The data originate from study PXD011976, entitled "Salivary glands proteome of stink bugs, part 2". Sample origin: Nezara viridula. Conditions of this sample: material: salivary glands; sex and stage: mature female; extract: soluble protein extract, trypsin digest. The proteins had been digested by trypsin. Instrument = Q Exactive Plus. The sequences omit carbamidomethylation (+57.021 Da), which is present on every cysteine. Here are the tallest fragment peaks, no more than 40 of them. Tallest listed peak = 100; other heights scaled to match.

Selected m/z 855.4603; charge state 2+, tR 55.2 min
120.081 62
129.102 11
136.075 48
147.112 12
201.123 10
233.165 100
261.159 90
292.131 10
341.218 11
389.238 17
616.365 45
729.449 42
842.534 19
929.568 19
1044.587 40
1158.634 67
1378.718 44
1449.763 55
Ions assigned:
ion	m/z
y1	147.112
y3	389.238
y5	616.365
y6	729.449
y7	842.534
y8	929.568
y9	1044.587
y10	1158.634
y12	1378.718
y13	1449.763
b2	261.159
y1-H2O	129.102
a2	233.165
int(SI)	201.123
int(AGY)	292.131
int(IIN)	341.218
Imm-F	120.081
Imm-Y	136.075
Candidates, best first: {"LFAGYNDSIINLLEK": "confident"}
Formula: C79H124N18O24
Calculated monoisotopic mass: 1708.9036 Da
Bond coverage: 10 of 14
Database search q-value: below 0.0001
Measured neutral mass: 1708.906 Da